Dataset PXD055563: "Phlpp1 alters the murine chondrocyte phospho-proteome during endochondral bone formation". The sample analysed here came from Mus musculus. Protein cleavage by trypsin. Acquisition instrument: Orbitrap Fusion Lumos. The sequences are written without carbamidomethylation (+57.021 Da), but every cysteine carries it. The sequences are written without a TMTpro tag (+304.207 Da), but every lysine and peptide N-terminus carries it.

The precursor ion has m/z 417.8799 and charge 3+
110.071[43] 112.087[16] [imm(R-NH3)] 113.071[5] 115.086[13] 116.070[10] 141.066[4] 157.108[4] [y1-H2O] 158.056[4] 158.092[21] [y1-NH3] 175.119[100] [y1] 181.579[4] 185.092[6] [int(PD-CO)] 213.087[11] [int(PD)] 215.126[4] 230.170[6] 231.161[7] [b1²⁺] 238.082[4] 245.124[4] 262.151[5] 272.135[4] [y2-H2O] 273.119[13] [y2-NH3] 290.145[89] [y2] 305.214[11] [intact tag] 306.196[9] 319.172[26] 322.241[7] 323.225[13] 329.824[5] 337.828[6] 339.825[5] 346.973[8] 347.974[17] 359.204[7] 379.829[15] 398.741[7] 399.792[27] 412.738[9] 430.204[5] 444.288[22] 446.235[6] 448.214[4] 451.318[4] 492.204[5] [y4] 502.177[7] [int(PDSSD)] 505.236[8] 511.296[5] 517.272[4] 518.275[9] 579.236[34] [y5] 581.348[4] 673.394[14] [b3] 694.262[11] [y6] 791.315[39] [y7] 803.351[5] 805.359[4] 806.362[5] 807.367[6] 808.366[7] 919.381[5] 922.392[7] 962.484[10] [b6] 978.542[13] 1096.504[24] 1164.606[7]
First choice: RPDSSDDR (0.99)
Theoretical neutral mass: 1250.6176 Da | Precursor error: +0.2 ppm | Bond coverage: 6 of 7 | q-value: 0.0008 | Taxon: Mus musculus | Observed mass: 1250.618 Da | Order not fixed by the main ion series: S5-D6